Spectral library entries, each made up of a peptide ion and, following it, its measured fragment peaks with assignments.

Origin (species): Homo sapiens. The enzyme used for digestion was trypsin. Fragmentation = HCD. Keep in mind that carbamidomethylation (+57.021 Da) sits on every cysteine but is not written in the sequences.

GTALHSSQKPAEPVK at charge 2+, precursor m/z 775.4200
(110.072;26) (immonium H)
(114.476;5)
(129.103;9) (y(1)-H2O+)
(130.086;12) (y(1)-NH3+)
(143.201;4)
(143.354;4)
(147.113;14) (y(1)+)
(154.462;4)
(157.674;5)
(167.082;7)
(169.134;14) (int. PV-CO)
(197.129;13) (int. PV)
(212.103;52) (b(3)-H2O+)
(230.115;7) (b(3)+)
(246.181;6) (y(2)+)
(280.042;6)
(298.141;9) (int. PAE)
(343.234;100) (y(3)+)
(452.261;29) (a(5)+)
(454.266;9) (y(4)-H2O+)
(462.244;11) (b(5)-H2O+)
(480.255;47) (b(5)+)
(539.289;10)
(549.282;10) (b(6)-H2O+)
(567.290;32) (b(6)+)
(568.286;13)
(588.256;7)
(640.365;84) (y(6)+)
(696.917;8)
(728.358;8)
(764.363;10) (b(8)-H2O+)
(766.917;15) (parent-NH3++)
(865.414;9)
(910.476;14) (b(9)+)
(978.495;9)
(983.553;28) (y(9)+)
(1070.588;77) (y(10)+)
(1190.589;13) (b(12)-NH3+)
(1207.621;63) (b(12)+)
(1208.647;45)
Confidence in the match: confident

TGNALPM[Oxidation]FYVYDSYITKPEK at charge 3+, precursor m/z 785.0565
(120.081;15) (immonium F)
(136.075;18) (immonium Y)
(159.076;6) (b(2)+)
(169.133;13)
(175.119;13)
(197.128;14)
(230.113;5)
(243.108;6) (int. GNA)
(245.094;18)
(273.118;22) (b(3)+)
(344.156;31) (b(4)+)
(373.207;26) (y(3)+)
(392.161;12) (int. PM[Oxidation]F)
(412.217;30)
(429.243;11) (a(5)+)
(440.209;6) (b(5)-NH3+)
(457.239;7) (b(5)+)
(553.783;14)
(602.349;13) (y(5)+)
(687.356;16)
(708.336;6)
(735.886;100)
(776.380;26)
(850.434;5)
(862.451;6)
(916.951;27) (y(15)-CH4SO++)
(948.951;55) (y(15)++)
(949.454;84) (y(15)++ 13C)
(965.530;12) (y(8)+)
(1005.496;5) (y(16)++)
(1042.573;6)
(1076.532;6)
(1080.558;7) (y(9)+)
(1092.543;15)
(1106.568;26)
(1201.648;6)
(1243.618;22) (y(10)+)
(1342.682;7) (y(11)+)
(1373.708;47)
(1652.811;7) (y(13)+)
Confidence in the match: fairly confident